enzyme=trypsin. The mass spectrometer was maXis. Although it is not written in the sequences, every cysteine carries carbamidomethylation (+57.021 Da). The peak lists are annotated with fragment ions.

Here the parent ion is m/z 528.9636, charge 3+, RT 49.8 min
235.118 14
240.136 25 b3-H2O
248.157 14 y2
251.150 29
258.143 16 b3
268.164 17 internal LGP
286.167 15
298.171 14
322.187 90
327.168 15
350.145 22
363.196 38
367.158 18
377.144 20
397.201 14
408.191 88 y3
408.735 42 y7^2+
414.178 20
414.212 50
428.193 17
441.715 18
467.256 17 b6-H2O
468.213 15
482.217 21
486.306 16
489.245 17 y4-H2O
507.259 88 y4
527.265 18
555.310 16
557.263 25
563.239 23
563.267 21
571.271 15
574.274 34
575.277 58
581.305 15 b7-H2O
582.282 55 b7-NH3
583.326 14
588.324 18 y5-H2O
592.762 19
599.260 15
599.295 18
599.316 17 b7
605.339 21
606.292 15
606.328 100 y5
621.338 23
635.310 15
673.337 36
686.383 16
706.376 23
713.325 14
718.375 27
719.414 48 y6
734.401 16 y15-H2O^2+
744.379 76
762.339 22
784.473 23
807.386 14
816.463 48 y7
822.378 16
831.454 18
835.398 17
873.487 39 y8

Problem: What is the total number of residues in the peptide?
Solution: The peptide has 16 residues.

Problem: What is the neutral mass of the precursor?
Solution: 1583.869 Da, from (m/z − 1.00728) × 3.

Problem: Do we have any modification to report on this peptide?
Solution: No, none.

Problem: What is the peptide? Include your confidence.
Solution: VASGLGNLGPLVVCTK, 99%